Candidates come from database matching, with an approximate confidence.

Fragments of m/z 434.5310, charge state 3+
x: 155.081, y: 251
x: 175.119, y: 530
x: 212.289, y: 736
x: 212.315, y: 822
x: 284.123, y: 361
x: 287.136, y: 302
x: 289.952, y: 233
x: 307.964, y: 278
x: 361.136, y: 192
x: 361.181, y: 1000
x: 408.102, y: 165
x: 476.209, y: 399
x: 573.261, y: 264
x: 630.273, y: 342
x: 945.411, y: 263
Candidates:
1. MKPGEEGPDGER (high, 90%)
Mods: none; Monoisotopic mass: 1300.5718 Da; Error: -0.5 ppm; Explained intensity: 51%; Bonds covered: 4 of 11; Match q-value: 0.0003; Protein: Retinoic acid-induced protein 1 (RAI1, Q7Z5J4); Residues: 949-960; Order not fixed by the main ion series: M1-G7, G10-E11
Labelled peaks: 175.12 is y1, 361.18 is y3, 476.21 is y4, 573.26 is y5, 287.14 is y5++, 155.08 is int PG, 284.12 is int PGE

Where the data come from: Material from Homo sapiens was analysed. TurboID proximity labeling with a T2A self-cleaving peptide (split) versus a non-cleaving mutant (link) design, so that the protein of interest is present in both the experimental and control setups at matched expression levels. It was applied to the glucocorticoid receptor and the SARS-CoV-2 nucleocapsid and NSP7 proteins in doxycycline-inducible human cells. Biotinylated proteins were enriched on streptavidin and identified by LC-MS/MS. The sample: material: cells; extract: streptavidin pull-down of biotinylated proteins. Digest: trypsin. The instrument used was Q Exactive HF. Where isotope peaks gave a fragment's charge, it was converted to its singly charged m/z.